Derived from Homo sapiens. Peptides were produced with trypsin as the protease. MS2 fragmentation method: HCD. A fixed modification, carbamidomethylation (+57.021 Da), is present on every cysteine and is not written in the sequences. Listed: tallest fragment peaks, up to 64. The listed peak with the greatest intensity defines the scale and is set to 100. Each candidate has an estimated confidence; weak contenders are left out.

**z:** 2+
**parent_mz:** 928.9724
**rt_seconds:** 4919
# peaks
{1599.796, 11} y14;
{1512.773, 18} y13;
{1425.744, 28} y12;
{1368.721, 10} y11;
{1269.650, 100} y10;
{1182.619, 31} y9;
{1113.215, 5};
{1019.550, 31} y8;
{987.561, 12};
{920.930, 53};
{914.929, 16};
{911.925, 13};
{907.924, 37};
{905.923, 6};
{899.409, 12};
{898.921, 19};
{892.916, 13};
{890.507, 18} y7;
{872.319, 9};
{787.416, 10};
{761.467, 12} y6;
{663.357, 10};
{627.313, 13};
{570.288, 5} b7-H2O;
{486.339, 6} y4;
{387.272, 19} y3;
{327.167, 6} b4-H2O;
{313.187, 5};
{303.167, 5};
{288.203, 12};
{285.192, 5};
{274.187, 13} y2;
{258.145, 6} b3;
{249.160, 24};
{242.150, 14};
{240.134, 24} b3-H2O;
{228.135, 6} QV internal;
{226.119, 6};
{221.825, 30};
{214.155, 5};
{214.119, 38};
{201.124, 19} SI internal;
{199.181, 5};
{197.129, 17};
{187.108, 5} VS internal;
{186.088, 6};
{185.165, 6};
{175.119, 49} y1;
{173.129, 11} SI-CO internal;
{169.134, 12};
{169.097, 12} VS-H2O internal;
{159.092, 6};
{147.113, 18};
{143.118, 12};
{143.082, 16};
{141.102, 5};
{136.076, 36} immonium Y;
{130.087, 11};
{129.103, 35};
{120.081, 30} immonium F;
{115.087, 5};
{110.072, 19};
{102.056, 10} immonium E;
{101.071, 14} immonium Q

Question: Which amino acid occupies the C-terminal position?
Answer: Arginine, written R.

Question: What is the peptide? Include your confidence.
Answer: {"GSISSGVSYEEFQVLVR": "high, 99%"}

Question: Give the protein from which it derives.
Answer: Polycystin-2 (PKD2, Q13563), residues 828 to 844.

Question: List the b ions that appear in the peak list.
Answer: b3.